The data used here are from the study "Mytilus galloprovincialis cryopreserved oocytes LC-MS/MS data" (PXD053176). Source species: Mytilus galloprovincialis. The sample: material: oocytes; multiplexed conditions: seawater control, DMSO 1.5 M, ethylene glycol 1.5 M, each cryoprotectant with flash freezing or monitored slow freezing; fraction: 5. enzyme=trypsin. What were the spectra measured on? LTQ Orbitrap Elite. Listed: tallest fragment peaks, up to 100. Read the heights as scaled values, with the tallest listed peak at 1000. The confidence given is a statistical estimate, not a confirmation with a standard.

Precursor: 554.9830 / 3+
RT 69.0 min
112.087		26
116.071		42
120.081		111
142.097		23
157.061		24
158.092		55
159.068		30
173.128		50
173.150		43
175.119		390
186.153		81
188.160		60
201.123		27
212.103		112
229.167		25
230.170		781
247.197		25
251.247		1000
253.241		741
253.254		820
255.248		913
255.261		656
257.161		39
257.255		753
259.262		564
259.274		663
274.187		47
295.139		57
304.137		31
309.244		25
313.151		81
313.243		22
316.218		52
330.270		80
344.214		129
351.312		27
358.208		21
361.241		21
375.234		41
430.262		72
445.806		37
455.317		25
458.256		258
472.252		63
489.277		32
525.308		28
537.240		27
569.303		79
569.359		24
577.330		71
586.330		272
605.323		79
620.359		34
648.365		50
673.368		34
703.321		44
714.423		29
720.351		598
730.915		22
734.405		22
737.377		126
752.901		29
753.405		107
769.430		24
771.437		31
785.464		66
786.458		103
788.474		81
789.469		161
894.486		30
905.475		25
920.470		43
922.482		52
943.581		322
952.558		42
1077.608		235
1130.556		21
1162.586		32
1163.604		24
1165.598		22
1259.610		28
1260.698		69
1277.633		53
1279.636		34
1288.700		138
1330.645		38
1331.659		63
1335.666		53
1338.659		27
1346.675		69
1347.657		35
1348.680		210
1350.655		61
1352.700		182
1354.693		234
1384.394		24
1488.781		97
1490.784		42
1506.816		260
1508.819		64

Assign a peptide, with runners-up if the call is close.
1. (+229.16)-NNFDK(+229.16)PNTVR | 99%

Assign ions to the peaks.
y1 at 175.119, y2 at 274.187, y3 at 375.234, y4 at 489.277, y5 at 586.330, y6 at 943.581, b1 at 344.214, b2 at 458.256, b3 at 605.323, b4 at 720.351, b5 at 1077.608, b7 at 1288.700, y1-NH3 at 158.092, y2-NH3 at 257.161, y3-NH3 at 358.208, y4-NH3 at 472.252, y5-NH3 at 569.303, b4-NH3 at 703.321, a1 at 316.218, a2 at 430.262, a3 at 577.330, int(PNT-H2O) at 295.139, int(PNT) at 313.151, int(K(+229.16)PN) at 569.359, int(FDK(+229.16)) at 620.359, int(NFDK(+229.16)) at 734.405, immonium R-NH3 at 112.087, immonium F at 120.081, tag ion at 230.170

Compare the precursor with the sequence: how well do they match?
Theory gives m/z 554.9824; the error is then +1.0 ppm.

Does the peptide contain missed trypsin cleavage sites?
None were missed.

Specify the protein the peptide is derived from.
Dermatopontin (MGAL_10B003483, A0A8B6EBN9), residues 130 to 139 (not unique: other genes encoding it, 1).

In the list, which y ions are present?
y1, y2, y3, y4, y5 and y6.